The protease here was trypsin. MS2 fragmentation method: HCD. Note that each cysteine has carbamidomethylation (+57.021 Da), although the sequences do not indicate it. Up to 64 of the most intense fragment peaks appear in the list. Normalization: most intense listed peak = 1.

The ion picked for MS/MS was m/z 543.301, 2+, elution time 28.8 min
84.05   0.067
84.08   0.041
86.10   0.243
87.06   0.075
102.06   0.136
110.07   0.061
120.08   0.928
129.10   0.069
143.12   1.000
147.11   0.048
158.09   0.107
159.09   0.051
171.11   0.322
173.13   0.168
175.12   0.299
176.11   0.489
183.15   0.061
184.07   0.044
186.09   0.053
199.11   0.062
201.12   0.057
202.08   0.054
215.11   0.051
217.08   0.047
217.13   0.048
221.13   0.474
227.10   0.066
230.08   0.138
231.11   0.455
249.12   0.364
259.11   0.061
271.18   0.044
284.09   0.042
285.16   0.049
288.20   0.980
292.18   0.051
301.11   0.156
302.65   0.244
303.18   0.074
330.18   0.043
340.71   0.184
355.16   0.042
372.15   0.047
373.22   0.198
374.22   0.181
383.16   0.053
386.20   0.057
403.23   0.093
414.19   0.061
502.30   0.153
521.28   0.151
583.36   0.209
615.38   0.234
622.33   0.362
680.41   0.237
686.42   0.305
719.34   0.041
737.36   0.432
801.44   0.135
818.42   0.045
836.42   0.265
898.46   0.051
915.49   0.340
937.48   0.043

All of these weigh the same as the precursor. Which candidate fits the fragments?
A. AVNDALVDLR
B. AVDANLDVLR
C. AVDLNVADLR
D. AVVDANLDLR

Candidate A. Matched b and y ions per candidate: 10 for A, 6 for B, 5 for C and 5 for D.

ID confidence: confident, 99%
Ion assignments:
175.12: y1
288.20: y2
403.23: y3
502.30: y4
615.38: y5
686.42: y6
801.44: y7
915.49: y8
171.11: b2
285.16: b3
158.09: y1-NH3
271.18: y2-NH3
386.20: y3-NH3
898.46: y8-NH3
383.16: b4-NH3
143.12: a2
301.11: NDA internal
86.10: imm(L/I)
87.06: imm(N)